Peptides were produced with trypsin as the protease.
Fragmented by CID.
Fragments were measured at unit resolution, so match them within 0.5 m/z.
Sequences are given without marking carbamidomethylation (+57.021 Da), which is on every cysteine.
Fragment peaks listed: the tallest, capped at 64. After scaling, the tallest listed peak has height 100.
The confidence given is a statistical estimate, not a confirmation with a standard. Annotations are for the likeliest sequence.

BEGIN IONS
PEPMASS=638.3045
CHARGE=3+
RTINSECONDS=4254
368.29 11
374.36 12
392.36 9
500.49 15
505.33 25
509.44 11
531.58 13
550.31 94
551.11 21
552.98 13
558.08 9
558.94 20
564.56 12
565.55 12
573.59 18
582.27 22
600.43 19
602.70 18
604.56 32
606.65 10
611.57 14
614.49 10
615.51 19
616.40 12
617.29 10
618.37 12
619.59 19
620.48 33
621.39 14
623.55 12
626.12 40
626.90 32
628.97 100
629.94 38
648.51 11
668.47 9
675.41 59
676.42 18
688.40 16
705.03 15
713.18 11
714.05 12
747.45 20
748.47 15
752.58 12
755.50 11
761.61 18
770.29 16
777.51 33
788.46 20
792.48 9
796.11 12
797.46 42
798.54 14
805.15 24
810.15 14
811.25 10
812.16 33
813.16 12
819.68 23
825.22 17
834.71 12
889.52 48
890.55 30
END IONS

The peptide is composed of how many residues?
17 residues long.

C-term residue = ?
Residue: lysine (K).

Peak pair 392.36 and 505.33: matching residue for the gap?
Delta = 112.97; match: leucine or isoleucine (L/I) (residue mass 113.08).

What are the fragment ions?
392.36 -> y4, 505.33 -> y5 +I, 797.46 -> y7 +YE, 688.40 -> b6, 509.44 -> b9²⁺ +PMT, 558.94 -> b10²⁺ +V, 705.03 -> b12²⁺ +YE, 761.61 -> b13²⁺ +I, 805.15 -> b14²⁺ +S, 798.54 -> y7 M+1

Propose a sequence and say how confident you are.
* KNDSQDPMTVYEISSAK 95%

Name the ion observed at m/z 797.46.
At m/z 797.46: y7, corresponding to the last 7 residues (YEISSAK), charge 1+.

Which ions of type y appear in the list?
y4, y5 and y7.

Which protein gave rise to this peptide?
Uncharacterized protein (A0A8W8NIP4), residues 407 to 423; number of other genes with the same peptide: 1.

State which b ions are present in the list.
b6, b9, b10, b12, b13 and b14.